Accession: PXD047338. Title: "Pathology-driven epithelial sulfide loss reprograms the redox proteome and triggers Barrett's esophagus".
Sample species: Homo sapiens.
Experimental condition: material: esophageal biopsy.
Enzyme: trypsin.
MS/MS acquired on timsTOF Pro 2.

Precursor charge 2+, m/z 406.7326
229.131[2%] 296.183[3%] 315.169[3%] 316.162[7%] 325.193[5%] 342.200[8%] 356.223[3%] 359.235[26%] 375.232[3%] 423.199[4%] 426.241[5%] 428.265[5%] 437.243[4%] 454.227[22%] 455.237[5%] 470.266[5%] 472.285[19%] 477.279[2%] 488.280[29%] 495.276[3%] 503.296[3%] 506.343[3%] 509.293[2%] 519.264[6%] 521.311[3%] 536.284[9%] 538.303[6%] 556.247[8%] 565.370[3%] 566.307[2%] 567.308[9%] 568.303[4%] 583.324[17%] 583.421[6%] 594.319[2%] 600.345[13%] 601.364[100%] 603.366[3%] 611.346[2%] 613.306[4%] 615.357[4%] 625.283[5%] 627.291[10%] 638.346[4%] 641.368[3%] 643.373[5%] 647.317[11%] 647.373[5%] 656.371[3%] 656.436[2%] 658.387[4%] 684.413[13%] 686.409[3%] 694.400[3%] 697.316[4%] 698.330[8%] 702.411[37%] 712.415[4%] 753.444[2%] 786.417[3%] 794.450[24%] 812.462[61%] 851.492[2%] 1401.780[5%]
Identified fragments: 359.235 is y3 +LAR, 488.280 is y4 +E, 601.364 is y5 +L, 684.413 is y6 +T[-18.0106], 454.227 is b4, 567.308 is b5 +L, 638.346 is b6 +A, 229.131 is y2-NH3, 470.266 is y4-H2O, 812.462 is p
What it could be:
#1 QT[-18.0106]LELAR | 20%
#2 QT[-18.0106]LEIAR | 20%
#3 none of these | 60%
Precursor neutral mass: 811.451 Da